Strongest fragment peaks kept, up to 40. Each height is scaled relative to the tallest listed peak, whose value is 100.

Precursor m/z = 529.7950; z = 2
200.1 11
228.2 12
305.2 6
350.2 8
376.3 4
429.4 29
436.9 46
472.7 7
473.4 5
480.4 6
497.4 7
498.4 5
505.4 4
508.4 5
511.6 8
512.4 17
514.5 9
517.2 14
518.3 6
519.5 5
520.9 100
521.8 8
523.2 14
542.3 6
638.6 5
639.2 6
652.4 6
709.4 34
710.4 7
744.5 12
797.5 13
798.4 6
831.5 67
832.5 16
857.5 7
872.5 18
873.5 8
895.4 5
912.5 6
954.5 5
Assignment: NLSNLEQIK (near certain, 99%)
Modified residues: none
Molecular formula: C45H79N13O16
Calculated mass: 1057.5768 Da
Precursor mass error: -1.3 ppm
Explained intensity: 51%
Observed mass: 1057.575 Da
Order not shown by the fragments: N1-L2, E6-I8
What each peak is:
ion	m/z
y4	517.2
y6	744.5
y7	831.5
b2	228.2
b4	429.4
b5	542.3
b8	912.5
b8-NH3	895.4
a2	200.1
p-H2O 2+	520.9
y4 isotope	518.3
y7 isotope	832.5

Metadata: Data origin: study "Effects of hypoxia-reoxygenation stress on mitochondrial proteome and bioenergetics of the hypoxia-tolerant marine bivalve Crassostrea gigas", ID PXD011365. Species sampled: Magallana gigas. The sample: material: gill mitochondria; extract: phosphoprotein-enriched mitochondrial proteins. Peptides were generated by digestion with trypsin. For these spectra the fragmentation method was CID. Fragment masses are of low resolution, good to about 0.5 m/z.